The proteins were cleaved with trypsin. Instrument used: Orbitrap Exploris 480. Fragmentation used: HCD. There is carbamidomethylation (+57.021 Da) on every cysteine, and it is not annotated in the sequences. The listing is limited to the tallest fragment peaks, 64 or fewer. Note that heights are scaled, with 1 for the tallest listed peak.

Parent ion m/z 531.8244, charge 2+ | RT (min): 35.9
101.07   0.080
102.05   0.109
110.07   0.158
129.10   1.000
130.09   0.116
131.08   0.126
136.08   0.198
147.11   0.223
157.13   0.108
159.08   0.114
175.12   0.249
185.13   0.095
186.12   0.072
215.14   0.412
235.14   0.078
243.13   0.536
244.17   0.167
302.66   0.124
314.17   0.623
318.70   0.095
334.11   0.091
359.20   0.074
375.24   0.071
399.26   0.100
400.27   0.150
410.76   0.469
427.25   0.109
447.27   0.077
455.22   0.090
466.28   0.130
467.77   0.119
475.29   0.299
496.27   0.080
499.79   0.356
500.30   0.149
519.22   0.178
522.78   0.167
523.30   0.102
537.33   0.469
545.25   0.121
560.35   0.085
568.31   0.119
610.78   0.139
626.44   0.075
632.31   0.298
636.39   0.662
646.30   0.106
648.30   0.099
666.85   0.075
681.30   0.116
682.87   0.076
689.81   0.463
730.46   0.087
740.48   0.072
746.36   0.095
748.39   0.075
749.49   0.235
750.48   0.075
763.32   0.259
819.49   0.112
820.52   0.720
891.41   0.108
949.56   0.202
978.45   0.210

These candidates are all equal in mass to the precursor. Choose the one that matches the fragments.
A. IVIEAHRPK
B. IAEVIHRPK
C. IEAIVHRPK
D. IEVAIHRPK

The answer is IEAIVHRPK, option C.

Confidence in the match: 99%
Identified fragments: 129.10 y1-H2O | 820.52 y7 | 636.39 y5 | 314.17 b3 | 243.13 b2 | 537.33 y4 | 410.76 y7++ | 215.14 a2 | 475.29 y8++ | 147.11 y1 | 949.56 y8 | 244.17 y2 | 110.07 Imm-H | 400.27 y3 | 466.28 y8-H2O++ | 130.09 y1-NH3 | 819.49 b7 | 102.05 Imm-E | 427.25 b4 | 157.13 internal AI-CO | 399.26 a4 | 318.70 y5++ | 185.13 internal AI | 375.24 y6++